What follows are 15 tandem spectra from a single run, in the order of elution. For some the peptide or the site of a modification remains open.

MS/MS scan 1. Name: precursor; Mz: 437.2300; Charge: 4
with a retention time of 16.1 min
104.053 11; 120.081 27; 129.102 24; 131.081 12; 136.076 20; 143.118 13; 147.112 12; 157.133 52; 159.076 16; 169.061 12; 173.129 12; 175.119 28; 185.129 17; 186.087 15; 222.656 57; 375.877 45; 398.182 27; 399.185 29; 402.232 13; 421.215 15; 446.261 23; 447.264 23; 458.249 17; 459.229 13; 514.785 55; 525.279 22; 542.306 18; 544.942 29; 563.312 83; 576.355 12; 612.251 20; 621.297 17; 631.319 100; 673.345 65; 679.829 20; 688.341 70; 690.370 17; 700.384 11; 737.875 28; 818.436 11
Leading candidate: LSAVNPDKMRGEVSSR
Reliability: probable
Competing matches: none found
Elemental formula: C71H124N24O25S
Assigned peaks:
- 104.053: immonium M
- 173.129: a2
- 175.119: y1
- 421.215: y11+++
- 459.229: y12+++
- 525.279: y9++
- 544.942: y15+++
- 631.319: y11++
- 679.829: y12-NH3++
- 688.341: y12++
- 737.875: y13++

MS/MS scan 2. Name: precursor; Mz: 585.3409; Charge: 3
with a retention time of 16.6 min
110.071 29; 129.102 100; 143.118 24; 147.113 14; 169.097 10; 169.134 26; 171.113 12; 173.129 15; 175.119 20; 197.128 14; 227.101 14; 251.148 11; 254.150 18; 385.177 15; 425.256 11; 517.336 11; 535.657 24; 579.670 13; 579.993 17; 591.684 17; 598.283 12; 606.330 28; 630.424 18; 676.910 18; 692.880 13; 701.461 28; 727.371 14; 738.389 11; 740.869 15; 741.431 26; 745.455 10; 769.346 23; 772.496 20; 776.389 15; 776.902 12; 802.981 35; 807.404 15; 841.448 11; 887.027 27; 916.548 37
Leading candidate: SGKESELVLRVPQRR
Reliability: possible
Competing matches: none found
Assigned peaks:
- 175.119: y1
- 385.177: b4-NH3
- 579.670: prec-NH3+++
- 676.910: y11++
- 741.431: y12++

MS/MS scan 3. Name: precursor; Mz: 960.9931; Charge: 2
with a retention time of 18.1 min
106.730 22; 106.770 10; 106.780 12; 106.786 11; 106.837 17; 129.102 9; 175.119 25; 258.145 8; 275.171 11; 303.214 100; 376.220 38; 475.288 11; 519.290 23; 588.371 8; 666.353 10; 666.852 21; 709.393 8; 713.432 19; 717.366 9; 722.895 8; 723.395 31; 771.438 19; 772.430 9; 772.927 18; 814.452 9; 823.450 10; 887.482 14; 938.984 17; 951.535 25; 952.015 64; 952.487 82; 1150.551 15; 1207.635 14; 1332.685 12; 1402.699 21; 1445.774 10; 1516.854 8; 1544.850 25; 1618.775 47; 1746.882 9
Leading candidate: RIASITEPNGTFDTDKR
Reliability: probable
Competing matches: none found
Elemental formula: C81H133N25O29
Assigned peaks:
- 175.119: y1
- 303.214: y2
- 519.290: y4
- 771.438: b7
- 952.487: prec-NH3++
- 1150.551: y10
- 1402.699: b13
- 1618.775: b15
- 1746.882: b16
Probable co-eluting peptide: RVVKTEPGYATELVTQK, 2+, precursor 960.03. Ions: y2 275.171, y3 376.220, y4 475.288, y5 588.371, b6 713.432

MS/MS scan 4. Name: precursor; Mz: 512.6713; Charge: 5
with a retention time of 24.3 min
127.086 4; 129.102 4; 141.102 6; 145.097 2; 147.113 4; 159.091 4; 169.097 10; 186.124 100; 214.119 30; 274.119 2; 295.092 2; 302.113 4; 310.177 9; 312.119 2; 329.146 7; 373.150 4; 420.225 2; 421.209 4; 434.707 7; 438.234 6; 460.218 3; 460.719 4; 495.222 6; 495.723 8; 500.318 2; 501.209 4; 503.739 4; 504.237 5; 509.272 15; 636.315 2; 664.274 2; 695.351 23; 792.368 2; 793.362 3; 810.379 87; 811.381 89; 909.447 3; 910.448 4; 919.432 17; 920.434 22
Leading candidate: ATQTGKDLDSQWTIHTYIPQKK
Reliability: possible
Competing matches: none found
Assigned peaks:
- 129.102: y1-H2O
- 145.097: a2
- 147.113: y1
- 159.091: immonium W
- 500.318: y4
- 509.272: prec-NH3^5
Probable co-eluting peptide: NVDWAQYK, 2+, precursor 512.25. Ions: b2 214.119, y2 310.177, b3 329.146, y3 438.234, y5 695.351, y6 810.379, y7 909.447

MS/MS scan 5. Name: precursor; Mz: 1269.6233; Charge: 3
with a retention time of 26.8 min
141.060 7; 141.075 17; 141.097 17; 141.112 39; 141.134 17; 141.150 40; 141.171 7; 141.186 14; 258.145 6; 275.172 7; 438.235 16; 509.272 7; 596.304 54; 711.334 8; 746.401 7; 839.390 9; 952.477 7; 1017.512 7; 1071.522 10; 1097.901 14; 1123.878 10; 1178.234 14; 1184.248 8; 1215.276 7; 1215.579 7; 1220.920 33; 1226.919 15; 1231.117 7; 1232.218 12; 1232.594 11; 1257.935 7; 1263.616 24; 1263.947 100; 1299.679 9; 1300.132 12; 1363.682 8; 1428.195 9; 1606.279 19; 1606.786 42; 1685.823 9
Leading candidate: AAEEDIERFQQAYLQQKRQQHQEIQDSAYQK
Reliability: probable
Competing matches: none found
Elemental formula: C163H252N50O56
Assigned peaks:
- 258.145: y2-NH3
- 275.172: y2
- 438.235: y3
- 509.272: y4
- 596.304: y5
- 711.334: y6
- 839.390: y7
- 952.477: y8
- 1231.117: b20++
- 1263.616: prec-H2O+++
- 1263.947: prec-NH3+++
- 1363.682: b22++
- 1428.195: b23++
- 1606.279: b26++
- 1606.786: b26++ M+1

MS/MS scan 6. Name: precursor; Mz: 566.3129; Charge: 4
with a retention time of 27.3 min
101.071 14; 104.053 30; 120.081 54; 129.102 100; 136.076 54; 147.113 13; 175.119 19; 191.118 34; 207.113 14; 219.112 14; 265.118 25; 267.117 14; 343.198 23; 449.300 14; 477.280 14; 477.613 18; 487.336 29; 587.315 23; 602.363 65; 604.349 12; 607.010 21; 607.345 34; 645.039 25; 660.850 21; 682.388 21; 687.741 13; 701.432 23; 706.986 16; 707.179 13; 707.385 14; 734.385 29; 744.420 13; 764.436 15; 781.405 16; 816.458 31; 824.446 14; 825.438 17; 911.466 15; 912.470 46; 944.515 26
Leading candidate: KVDPNKIFFTQQDVDALKR
Reliability: confident
Competing matches: none found
Elemental formula: C102H164N28O30
Assigned peaks:
- 101.071: immonium Q
- 120.081: immonium F
- 175.119: y1
- 343.198: b3
- 487.336: y4
- 587.315: y10++
- 602.363: y5
- 660.850: y11++
- 682.388: b6
- 701.432: y6
- 734.385: y12++
- 781.405: b13++
- 816.458: y7
- 944.515: y8

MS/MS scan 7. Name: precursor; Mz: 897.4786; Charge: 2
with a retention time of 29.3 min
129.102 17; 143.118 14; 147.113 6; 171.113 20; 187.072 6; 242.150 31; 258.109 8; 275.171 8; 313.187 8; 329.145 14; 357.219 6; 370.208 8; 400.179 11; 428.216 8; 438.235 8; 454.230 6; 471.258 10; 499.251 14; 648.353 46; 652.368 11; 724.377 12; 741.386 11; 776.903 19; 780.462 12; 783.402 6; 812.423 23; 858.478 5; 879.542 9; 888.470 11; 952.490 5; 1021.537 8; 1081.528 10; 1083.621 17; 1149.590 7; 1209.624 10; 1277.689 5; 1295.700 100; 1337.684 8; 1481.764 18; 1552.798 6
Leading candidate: AVAAGEPDGFVKTLYGAK
Reliability: confident
Competing matches: none found
Elemental formula: C82H128N20O25
Assigned peaks:
- 129.102: y1-H2O
- 143.118: a2
- 147.113: y1
- 171.113: b2
- 187.072: internal-GE
- 242.150: b3
- 258.109: internal-AGE
- 275.171: y3
- 313.187: b4
- 329.145: internal-AAGE
- 370.208: b5
- 438.235: y4
- 471.258: a6
- 499.251: b6
- 648.353: y12++
- 652.368: y6
- 741.386: y14++
- 776.903: y15++
- 780.462: y7
- 812.423: y16++
- 888.470: prec-H2O++
- 1083.621: y10
- 1277.689: y12-H2O
- 1295.700: y12
- 1481.764: y14
- 1552.798: y15

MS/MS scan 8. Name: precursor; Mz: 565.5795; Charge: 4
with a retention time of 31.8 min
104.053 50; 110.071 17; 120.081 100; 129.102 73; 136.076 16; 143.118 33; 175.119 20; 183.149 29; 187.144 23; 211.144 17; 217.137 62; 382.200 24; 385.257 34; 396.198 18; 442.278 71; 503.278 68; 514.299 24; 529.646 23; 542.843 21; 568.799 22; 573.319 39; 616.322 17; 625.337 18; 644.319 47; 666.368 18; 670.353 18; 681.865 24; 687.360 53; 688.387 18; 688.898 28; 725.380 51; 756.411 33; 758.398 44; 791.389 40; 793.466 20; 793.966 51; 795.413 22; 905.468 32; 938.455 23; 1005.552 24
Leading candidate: GIEKIELKVIMPLEGSHPLR
Reliability: probable
Competing matches: none found
Elemental formula: C102H175N27O28S
Assigned peaks:
- 104.053: immonium M
- 110.071: immonium H
- 143.118: a2
- 175.119: y1
- 385.257: y3
- 503.278: y9++
- 568.799: y10++
- 625.337: y11++
- 666.368: y6
- 795.413: y7
- 1005.552: y9
Probable co-eluting peptide: GSRPM[Oxidation]VFFANMGPLR, 3+, precursor 565.95. Ions: y4 442.278, y5 573.319, b6 644.319, y6 687.360, y7 758.398, b7 791.389, y8 905.468, b8 938.455

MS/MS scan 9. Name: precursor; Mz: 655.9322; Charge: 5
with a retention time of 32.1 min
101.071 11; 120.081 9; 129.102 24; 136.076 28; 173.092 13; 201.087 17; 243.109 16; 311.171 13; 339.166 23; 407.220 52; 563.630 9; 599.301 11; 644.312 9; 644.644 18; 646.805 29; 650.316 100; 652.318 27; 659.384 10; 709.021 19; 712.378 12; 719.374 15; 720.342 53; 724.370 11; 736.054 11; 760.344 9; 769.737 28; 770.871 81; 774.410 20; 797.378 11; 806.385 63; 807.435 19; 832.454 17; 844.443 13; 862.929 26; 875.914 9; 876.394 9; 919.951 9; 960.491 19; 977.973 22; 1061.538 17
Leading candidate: GAKIYGELVGYGISADAYHLTAPDPEGRGAAR
Reliability: possible
Competing matches: none found
Assigned peaks:
- 101.071: a2
- 120.081: b3-H2O++
- 136.076: immonium Y
- 407.220: y8++
- 599.301: y12++
- 652.318: y19+++
- 709.021: y21+++
- 719.374: b7
- 724.370: y14++
- 832.454: b8
- 977.973: y19++
Probable co-eluting peptide: QNLATFCQTWDEKQVR, 3+, precursor 656.32. Ions: b2 243.109, y5 659.384, y6 774.410, y7 960.491, y8 1061.538

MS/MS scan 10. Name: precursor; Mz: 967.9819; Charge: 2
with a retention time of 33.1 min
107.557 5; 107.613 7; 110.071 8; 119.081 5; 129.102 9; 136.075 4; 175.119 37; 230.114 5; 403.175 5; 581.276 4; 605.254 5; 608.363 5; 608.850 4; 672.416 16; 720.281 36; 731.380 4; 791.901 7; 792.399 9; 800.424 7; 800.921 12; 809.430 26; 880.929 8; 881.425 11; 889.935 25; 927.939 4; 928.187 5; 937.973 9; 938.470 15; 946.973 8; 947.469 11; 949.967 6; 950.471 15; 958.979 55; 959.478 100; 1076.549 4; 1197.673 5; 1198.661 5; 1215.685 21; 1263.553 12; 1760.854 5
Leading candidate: MADMRDPAIFDEVLRR
Reliability: probable
Competing matches: none found
Elemental formula: C82H135N25O25S2
Assigned peaks:
- 175.119: y1
- 403.175: internal-DMR
- 605.254: b5
- 672.416: y5
- 720.281: b6
- 800.424: y13-H2O++
- 800.921: y13-NH3++
- 809.430: y13++
- 880.929: b15++
- 881.425: b15++ M+1
- 958.979: prec-H2O++
- 959.478: prec-NH3++
- 1197.673: y10-H2O
- 1198.661: y10-NH3
- 1215.685: y10
- 1263.553: b11
- 1760.854: b15

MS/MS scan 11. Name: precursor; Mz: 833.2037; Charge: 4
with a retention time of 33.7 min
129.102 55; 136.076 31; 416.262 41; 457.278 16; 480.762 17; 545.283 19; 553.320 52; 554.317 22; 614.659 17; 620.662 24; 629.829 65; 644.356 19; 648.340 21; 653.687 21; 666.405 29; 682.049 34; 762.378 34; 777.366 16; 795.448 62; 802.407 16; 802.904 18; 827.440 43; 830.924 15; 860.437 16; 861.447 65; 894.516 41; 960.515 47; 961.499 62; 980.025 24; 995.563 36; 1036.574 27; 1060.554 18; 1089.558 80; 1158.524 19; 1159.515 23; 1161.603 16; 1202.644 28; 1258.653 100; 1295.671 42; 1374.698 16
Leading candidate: SAAKVEVDTTVKNTTDKAVIPTVTEEILDGGK
Reliability: probable
Competing matches: none found
Elemental formula: C143H245N37O53
Assigned peaks:
- 129.102: y1-H2O
- 457.278: b5
- 620.662: b18+++
- 629.829: y12++
- 653.687: b19+++
- 830.924: b16++
- 860.437: y8
- 980.025: b19++
- 1036.574: b20++
- 1060.554: y10
- 1161.603: y11
- 1258.653: y12
Probable co-eluting peptide: RLFESEVVEIGDQTVEIHGIAR, 3+, precursor 833.11. Ions: y4 416.262, y5 553.320, y6 666.405, b6 762.378, y7 795.448, b7 861.447, y8 894.516, b8 960.515, y9 995.563, b9 1089.558, b10 1202.644, y12 1295.671, b12 1374.698

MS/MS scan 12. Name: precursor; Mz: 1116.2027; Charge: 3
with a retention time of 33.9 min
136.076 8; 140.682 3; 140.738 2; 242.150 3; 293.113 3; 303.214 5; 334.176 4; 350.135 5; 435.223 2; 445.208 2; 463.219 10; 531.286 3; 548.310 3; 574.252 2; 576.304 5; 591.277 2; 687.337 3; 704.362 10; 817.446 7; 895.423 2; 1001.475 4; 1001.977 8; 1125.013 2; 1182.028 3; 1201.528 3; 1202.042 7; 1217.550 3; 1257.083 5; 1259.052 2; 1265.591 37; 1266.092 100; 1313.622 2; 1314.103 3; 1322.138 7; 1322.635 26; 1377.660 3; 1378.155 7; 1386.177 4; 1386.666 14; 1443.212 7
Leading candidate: LGYELQLPANMDNVAYYGRGPEENYADRK
Reliability: probable
Competing matches: none found
Elemental formula: C147H220N40O48S
Assigned peaks:
- 136.076: immonium Y
- 303.214: y2
- 334.176: b3
- 350.135: internal-GYE
- 435.223: a4
- 445.208: b4-H2O
- 463.219: b4
- 548.310: a5
- 576.304: b5
- 687.337: b6-NH3
- 704.362: b6
- 817.446: b7
- 895.423: y7
- 1001.475: y17++
- 1001.977: y17++ M+1

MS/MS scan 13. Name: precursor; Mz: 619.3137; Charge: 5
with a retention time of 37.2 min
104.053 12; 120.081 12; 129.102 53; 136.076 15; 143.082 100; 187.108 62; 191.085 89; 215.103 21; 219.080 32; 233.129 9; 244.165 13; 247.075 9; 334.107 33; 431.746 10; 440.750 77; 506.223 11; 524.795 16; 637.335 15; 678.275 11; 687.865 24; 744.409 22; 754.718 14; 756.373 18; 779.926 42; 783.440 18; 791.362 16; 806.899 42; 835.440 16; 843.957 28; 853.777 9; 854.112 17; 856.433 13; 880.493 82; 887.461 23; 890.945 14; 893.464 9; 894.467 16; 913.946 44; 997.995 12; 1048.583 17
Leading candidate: SMDVTGYSTKIAGEVKDFDPAPYFKTPK
Reliability: probable
Competing matches: none found
Elemental formula: C141H214N32O44S
Assigned peaks:
- 104.053: immonium M
- 120.081: immonium F
- 129.102: y1-H2O
- 136.076: immonium Y
- 187.108: internal-DV-CO
- 191.085: a2
- 215.103: internal-DV
- 219.080: b2
- 244.165: y2
- 247.075: internal-MD
- 334.107: b3
- 431.746: y7-H2O++
- 440.750: y7++
- 506.223: internal-KDFD
- 524.795: y9++
- 637.335: y17+++
- 783.440: y6
- 853.777: y23+++
- 854.112: y23+++ M+1
- 880.493: y7
- 887.461: y24+++
- 1048.583: y9

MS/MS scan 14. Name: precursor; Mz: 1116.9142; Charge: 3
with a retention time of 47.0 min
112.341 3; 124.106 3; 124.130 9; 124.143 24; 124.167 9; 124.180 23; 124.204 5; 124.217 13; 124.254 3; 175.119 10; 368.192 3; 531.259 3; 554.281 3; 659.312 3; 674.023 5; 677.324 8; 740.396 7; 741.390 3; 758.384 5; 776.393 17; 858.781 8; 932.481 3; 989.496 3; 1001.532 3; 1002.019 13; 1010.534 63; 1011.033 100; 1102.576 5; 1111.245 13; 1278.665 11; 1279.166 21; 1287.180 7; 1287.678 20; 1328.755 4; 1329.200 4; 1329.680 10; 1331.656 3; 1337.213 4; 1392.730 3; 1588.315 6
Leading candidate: VGGATYQVPLEVDPARSESLAMRWIVNYAR
Reliability: possible
Competing matches: none found
Assigned peaks:
- 175.119: y1
- 368.192: b5-H2O
- 531.259: b6-H2O
- 554.281: internal-PLEVD
- 659.312: b7-H2O
- 677.324: b7
- 740.396: y12++
- 758.384: b8-H2O
- 776.393: b8
- 1001.532: y17-H2O++
- 1002.019: y17-NH3++
- 1010.534: y17++
- 1011.033: y17++ M+1
- 1111.245: prec-NH3+++
- 1278.665: y22-NH3++
- 1279.166: y22-NH3++ M+1
- 1287.180: y22++
- 1287.678: y22++ M+1
- 1329.680: b13
- 1588.315: y28-NH3++

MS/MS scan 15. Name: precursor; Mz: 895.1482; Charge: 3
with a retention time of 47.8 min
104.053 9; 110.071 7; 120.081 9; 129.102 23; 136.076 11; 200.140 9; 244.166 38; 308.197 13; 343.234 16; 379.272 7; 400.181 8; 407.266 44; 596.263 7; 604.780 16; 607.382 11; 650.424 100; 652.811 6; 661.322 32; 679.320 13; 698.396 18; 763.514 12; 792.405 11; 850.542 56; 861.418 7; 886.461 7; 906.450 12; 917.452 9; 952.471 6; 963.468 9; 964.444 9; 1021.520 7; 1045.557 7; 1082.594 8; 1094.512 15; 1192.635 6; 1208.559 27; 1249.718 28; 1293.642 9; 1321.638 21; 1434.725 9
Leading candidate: YRFPDINGMNLLGDNISLPPIVPK
Reliability: confident
Competing matches: none found
Elemental formula: C123H195N31O34S
Assigned peaks:
- 104.053: immonium M
- 120.081: immonium F
- 129.102: y1-H2O
- 136.076: immonium Y
- 244.166: y2
- 308.197: internal-LPP
- 343.234: y3
- 400.181: internal-DING
- 407.266: internal-PPIV
- 596.263: b10-NH3++
- 604.780: b10++
- 650.424: y6
- 652.811: b11-NH3++
- 661.322: b11++
- 679.320: b5
- 763.514: y7
- 792.405: b6
- 850.542: y8
- 906.450: b7
- 917.452: b16++
- 963.468: b8
- 1094.512: b9
- 1208.559: b10
- 1249.718: y12
- 1293.642: a11
- 1321.638: b11
- 1434.725: b12

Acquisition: Source species: Akkermansia muciniphila ATCC BAA-835. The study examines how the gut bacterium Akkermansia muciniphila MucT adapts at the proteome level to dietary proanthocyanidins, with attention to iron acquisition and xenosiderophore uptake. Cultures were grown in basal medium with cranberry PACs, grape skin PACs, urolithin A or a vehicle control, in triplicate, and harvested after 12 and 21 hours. Recorded for this sample: strain: MucT (ATCC BAA-835); material: cells; medium: basal medium; treatment: vehicle control; time: 21 h. The digestion used trypsin. Tandem mass spectra were obtained on Orbitrap Exploris 480 by means of HCD fragmentation.